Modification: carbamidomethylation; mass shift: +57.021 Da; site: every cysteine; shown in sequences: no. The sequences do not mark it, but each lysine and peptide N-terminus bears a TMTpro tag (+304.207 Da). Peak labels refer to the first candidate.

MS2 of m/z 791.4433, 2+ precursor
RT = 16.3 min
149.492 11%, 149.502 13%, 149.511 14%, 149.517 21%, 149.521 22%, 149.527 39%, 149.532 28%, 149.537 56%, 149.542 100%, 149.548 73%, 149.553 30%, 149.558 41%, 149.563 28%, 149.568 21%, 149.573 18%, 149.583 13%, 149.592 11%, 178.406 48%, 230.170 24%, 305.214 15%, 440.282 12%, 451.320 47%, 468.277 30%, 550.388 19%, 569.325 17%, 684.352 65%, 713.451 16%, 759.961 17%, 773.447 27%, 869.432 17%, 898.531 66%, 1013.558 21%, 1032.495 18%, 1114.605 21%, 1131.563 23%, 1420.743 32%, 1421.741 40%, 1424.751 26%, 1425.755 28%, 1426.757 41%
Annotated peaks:
- 451.320: y1
- 550.388: y2
- 713.451: y3
- 898.531: y5
- 1013.558: y6
- 1114.605: y7
- 468.277: b1
- 569.325: b2
- 684.352: b3
- 869.432: b5
- 1032.495: b6
- 1131.563: b7
- 440.282: a1
- 305.214: whole tag
Ranking:
1. YTN[Deamidated]GQYVK - 0.99
Modified residues: deamidation on N3
Elemental formula: C60[13C]14H114N12[15N]4O21
Calculated mass: 1580.8696 Da
Explained intensity: 32%
Bond coverage: 6 of 7
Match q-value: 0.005
Protein: FK506-binding protein 15 (FKBP15, Q5T1M5)
Residues: 85-92
Order not shown by the fragments: G4-Q5

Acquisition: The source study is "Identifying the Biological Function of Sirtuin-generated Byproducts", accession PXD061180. The sample derives from Homo sapiens. Sample conditions: strain: HCT116; material: cell lysate; extract: soluble fraction after 48-58 °C heat gradient; multiplexed treatments: water control, O-acetyl-ADP-ribose, ADP-ribose, nicotinamide, NAD, AMP (1 mM each). For digestion, trypsin was used. Acquisition: HCD on Orbitrap Fusion Lumos.